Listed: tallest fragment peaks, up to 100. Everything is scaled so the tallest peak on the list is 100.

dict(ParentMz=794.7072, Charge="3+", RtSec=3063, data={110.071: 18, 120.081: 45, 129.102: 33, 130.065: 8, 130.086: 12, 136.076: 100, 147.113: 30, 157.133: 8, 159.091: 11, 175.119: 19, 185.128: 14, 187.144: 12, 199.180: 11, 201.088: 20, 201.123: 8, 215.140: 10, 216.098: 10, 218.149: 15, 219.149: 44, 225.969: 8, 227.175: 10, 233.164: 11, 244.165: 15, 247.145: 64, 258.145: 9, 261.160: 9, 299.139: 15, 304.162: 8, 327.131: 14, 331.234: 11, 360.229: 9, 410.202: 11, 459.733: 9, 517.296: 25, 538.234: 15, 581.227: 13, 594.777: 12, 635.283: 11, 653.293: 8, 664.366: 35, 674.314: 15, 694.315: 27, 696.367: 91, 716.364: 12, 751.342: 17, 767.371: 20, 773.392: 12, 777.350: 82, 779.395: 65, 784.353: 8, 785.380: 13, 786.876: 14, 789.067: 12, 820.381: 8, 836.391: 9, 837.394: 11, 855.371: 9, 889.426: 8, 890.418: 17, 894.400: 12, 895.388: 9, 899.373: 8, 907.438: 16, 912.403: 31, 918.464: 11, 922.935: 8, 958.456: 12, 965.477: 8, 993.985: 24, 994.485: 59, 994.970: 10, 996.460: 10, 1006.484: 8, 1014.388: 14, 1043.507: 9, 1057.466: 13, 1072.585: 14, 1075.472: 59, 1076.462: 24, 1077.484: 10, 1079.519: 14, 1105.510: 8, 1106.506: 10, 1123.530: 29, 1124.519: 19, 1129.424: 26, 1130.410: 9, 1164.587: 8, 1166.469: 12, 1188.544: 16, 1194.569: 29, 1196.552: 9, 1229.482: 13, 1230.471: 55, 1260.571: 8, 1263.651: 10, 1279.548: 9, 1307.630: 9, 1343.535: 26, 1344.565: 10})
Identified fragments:
120.081,imm F
129.102,y1-18
130.086,y1-17
136.076,imm Y
147.113,y1
201.123,y2-17
218.149,y2
258.145,b3
331.234,y3
517.296,y5
664.366,y6
779.395,y7
784.353,b8
855.371,b9
889.426,y8-18
890.418,y8-17
894.400,b10-18
895.388,b10-17
907.438,y8
912.403,b10
994.485,y9
1057.466,b11-18
1075.472,b11
1105.510,y10-18
1106.506,y10-17
1123.530,y10
1188.544,b12
1194.569,y11
1307.630,y12
Possible identities: {"TGVEQGPDAGYLAESQN[+0.9840]FGELAK": "99%"}
Elemental formula: C103H156N26O39 | Monoisotopic mass: 2381.1023 Da | Intensity explained: 39% | Bonds covered: 15 of 22 | Measured neutral mass: 2381.100 Da

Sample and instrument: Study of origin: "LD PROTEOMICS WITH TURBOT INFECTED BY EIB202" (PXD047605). Derived from Scophthalmus maximus. The sample: material: liver lipid droplets; time: 48 hours post-injection; treatment: PBS injection (control). Enzymatic digestion was performed using trypsin. The spectra come from Q Exactive HF, and fragmentation was by HCD.